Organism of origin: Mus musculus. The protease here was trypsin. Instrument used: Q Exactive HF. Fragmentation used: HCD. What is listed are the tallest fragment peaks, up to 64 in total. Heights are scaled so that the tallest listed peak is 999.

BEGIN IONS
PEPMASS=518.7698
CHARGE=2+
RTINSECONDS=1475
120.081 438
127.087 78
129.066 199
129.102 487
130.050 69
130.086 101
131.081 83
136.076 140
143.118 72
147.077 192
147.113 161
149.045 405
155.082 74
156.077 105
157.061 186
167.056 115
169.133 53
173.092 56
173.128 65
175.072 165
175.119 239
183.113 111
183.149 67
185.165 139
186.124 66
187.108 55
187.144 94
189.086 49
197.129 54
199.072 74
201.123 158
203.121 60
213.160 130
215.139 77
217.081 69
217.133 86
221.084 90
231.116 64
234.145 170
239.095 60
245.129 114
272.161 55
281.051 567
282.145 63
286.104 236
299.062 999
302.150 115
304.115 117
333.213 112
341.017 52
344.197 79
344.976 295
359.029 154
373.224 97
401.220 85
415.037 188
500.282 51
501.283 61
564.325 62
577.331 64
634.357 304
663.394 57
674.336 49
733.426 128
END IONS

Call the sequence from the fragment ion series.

With m/z 518.7698 and charge 2+, the precursor has a neutral mass of 1035.525 Da.

We read the y series from the C-terminus, starting from water plus a proton (19.018):
y1 147.113: +128.095 = K
y2 234.145: +87.032 = S
y3 333.213: +99.068 = V
y5 577.331: +244.118 = possibly F + P, or L/I + M (order not shown)
y6 634.357: +57.026 = G
y7 733.426: +99.069 = V
Going from the last y ion to the whole peptide (MH+): 303.11 = residues not identified by this step

b ions: N-terminus first, starting mass one proton (1.007):
b2 175.072: +174.065 = possibly A + C, or S + S (order not shown)
b3 304.115: +129.043 = E

The steps fix {174.065}EVG{244.118}VSK, where a mass stands for residues that they leave open.

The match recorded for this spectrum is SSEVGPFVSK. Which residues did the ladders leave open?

SS weighs 174.064, for the gap of 174.065.
PF weighs 244.121, for the gap of 244.118.
The peptide's calculated mass is 1035.524 Da.

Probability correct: 0.99
Fragment ions: 147.11 is y_1 +K, 234.15 is y_2 +S, 333.21 is y_3 +V, 577.33 is y_5 +PF, 634.36 is y_6 +G, 733.43 is y_7 +V, 175.07 is b_2 +SS, 304.12 is b_3 +E, 129.10 is y_1-H2O, 130.09 is y_1-NH3, 157.06 is b_2-H2O, 286.10 is b_3-H2O, 147.08 is a_2, 302.15 is internal GPF, 344.20 is internal PFV, 401.22 is internal VGPF, 120.08 is imm F